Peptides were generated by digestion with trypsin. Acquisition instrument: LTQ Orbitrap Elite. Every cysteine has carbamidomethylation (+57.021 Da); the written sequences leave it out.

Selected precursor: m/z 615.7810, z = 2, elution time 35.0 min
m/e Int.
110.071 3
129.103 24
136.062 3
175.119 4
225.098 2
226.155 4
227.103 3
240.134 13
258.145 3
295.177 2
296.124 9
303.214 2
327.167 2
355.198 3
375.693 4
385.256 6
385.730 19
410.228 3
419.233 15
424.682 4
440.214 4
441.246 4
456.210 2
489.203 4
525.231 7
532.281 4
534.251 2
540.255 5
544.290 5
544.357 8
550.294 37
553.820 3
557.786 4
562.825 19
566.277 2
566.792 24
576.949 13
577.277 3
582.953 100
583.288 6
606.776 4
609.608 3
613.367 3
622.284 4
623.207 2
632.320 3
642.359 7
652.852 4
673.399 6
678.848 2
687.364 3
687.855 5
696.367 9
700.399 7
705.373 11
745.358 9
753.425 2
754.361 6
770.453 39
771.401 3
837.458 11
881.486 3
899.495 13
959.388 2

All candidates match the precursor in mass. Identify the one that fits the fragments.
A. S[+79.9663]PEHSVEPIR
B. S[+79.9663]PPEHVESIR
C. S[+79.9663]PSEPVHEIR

Candidate A: S[+79.9663]PEHSVEPIR. Matched fragment ions of the b and y series: 7 for A, 2 for B and 2 for C.

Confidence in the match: 0.99
Interpreted peaks: 110.07 (imm H) | 175.12 (y1) | 296.12 (b3-H3PO4) | 385.26 (y3) | 410.23 (y7-H2O++) | 419.23 (y7++) | 532.28 (y9++) | 566.79 (precursor-H3PO4++) | 606.78 (precursor-H2O++) | 613.37 (y5) | 700.40 (y6) | 837.46 (y7)